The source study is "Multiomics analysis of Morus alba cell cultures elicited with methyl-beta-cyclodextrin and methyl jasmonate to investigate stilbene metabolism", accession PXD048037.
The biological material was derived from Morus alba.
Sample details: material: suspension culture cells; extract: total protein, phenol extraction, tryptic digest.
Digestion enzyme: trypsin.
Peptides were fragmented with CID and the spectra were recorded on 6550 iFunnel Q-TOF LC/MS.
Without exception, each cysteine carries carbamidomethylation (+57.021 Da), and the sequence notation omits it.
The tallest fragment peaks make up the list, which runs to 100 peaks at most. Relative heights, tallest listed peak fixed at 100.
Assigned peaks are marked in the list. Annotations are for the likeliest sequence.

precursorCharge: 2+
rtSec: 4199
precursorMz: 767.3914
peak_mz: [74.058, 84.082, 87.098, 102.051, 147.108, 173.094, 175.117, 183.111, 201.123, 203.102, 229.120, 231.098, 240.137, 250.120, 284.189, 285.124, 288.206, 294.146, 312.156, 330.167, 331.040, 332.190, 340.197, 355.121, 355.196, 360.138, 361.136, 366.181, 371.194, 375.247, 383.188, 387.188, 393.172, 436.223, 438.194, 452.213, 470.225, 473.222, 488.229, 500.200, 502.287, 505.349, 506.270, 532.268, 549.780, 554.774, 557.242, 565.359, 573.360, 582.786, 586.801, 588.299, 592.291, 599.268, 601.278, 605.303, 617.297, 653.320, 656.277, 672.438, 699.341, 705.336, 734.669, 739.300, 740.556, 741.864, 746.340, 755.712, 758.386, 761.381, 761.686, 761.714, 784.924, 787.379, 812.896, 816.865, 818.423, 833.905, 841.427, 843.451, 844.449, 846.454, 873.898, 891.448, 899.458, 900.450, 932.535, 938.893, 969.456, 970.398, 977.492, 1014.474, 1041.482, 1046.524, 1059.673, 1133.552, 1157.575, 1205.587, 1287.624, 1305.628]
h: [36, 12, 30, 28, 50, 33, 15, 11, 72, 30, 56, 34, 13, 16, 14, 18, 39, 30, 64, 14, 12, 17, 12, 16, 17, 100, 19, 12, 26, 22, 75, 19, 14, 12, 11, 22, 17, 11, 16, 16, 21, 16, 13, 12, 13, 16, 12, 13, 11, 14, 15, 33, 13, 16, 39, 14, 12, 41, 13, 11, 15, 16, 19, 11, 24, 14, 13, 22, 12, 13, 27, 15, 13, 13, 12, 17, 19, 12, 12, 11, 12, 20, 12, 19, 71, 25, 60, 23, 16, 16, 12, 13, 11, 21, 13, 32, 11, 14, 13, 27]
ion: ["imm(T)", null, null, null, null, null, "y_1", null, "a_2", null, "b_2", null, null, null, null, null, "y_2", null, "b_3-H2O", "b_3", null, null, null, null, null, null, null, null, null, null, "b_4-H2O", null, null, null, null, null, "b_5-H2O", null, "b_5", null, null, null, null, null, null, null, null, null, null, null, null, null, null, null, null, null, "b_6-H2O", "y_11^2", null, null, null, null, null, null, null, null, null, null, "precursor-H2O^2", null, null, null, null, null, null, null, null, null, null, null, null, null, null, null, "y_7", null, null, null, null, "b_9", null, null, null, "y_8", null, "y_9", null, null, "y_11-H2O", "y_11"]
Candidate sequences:
  EVTASFGYDYILR, 90%
Mods: none
Theoretical neutral mass: 1532.7511 Da
Precursor mass error: +11.2 ppm
Protein: Mitochondrial import receptor subunit TOM40-1-like protein (L484_021734, W9RWE4)
Protein positions: 242-254
Observed mass: 1532.768 Da